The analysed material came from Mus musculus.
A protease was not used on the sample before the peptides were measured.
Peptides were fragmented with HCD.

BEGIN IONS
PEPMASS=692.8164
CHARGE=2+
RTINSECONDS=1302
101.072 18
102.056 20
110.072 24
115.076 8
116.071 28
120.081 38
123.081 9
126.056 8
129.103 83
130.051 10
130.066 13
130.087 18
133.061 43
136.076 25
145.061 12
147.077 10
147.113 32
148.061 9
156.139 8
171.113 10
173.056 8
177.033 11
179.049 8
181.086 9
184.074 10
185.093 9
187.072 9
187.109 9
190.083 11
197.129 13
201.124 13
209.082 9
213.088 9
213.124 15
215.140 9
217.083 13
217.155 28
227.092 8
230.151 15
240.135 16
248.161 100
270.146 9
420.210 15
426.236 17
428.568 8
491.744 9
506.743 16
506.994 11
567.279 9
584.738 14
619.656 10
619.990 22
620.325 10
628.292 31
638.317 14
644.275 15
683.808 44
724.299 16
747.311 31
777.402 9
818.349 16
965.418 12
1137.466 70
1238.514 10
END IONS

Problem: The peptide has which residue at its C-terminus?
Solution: Lysine [K].

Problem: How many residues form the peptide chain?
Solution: The peptide has 12 residues.

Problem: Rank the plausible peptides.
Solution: ETRMNDAFGDTK, confident

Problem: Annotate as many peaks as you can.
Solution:
248.161 y2
129.103 y1-H2O
1137.466 b10
683.808 prec-H2O²⁺
120.081 immonium F
147.113 y1
628.292 y11²⁺
747.311 b6
102.056 a1
130.087 y1-NH3
818.349 b7
230.151 y2-H2O
420.210 y4
638.317 y6
217.083 internal DT
965.418 b8
145.061 internal GD-CO
1238.514 b11
187.072 internal DA
213.088 b2-H2O
567.279 y5
173.056 internal GD

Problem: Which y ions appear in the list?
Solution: y1, y2, y4, y5, y6 and y11.

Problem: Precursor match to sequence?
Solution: m/z calculated: 692.8117. Resulting error: +6.8 ppm.

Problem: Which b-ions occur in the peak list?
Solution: b6, b7, b8, b10 and b11.